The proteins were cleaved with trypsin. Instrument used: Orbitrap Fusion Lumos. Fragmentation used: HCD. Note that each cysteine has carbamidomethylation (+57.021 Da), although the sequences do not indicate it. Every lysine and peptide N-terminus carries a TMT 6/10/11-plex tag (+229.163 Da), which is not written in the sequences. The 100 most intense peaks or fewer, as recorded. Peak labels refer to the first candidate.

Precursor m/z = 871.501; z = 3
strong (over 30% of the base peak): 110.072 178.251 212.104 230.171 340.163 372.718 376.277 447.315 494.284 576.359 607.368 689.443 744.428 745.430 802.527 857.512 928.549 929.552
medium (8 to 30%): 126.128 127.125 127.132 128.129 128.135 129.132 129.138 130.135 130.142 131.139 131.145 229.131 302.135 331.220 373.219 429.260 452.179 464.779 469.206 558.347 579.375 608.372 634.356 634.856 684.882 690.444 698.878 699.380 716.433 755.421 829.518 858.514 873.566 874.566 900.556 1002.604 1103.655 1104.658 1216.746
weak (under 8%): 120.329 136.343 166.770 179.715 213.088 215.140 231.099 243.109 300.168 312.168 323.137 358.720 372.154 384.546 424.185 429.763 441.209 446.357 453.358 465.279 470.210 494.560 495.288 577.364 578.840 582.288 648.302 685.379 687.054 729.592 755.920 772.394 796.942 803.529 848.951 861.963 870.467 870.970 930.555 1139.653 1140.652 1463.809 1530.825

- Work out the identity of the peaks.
  - 376.277: y1 +K
- 447.315: y2 +A
- 576.359: y3 +E
- 689.443: y4 +L
- 802.527: y5 +L
- 873.566: y6 +A
- 1002.604: y7 +E
- 1103.655: y8 +T
- 1216.746: y9 +L
- 331.220: b1 +T
- 494.284: b2 +Y
- 607.368: b3 +L
- 744.428: b4 +H
- 372.718: b4++
- 857.512: b5 +L
- 429.260: b5++
- 928.549: b6 +A
- 464.779: b6++
- 1139.653: b8 +PN
- 634.356: b9++ +Q
- 698.878: b10++ +E
- 755.421: b11++ +L
- 558.347: y3-H2O
- 796.942: b12-H2O++
- 579.375: a3
- 716.433: a4
- 829.518: a5
- 900.556: a6
- 212.104: PN internal
- 213.088: TE-H2O internal
- 215.140: LT internal
- 231.099: TE internal
- 243.109: NQ internal
- 302.135: TEA internal
- 340.163: PNQ internal
- 372.154: NQE internal
- 469.206: PNQE internal
- 582.288: PNQEL internal
- 110.072: imm(H)
- 230.171: tag ion
- 126.128: reporter
- 127.125: reporter
- 127.132: reporter
- 128.129: reporter
- 128.135: reporter
- 129.132: reporter
- 129.138: reporter
- 130.135: reporter
- 130.142: reporter
- 131.139: reporter
- 131.145: reporter
- 373.219: b4++ M+1
- 429.763: b5++ M+1
- 465.279: b6++ M+1
- 470.210: PNQE internal M+1
- 495.288: b2 M+1
- 577.364: y3 M+1
- 608.372: b3 M+1
- 634.856: b9++ M+1
- 690.444: y4 M+1
- 699.380: b10++ M+1
- 745.430: b4 M+1
- 755.920: b11++ M+1
- 803.529: y5 M+1
- 858.514: b5 M+1
- 874.566: y6 M+1
- 929.552: b6 M+1
- 930.555: b6 M+2
- 1104.658: y8 M+1
- 1140.652: b8 M+1

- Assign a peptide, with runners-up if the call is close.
  1) TYLHLAPNQELTEALLEAK - 99%

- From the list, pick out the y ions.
  y1, y2, y3, y4, y5, y6, y7, y8 and y9.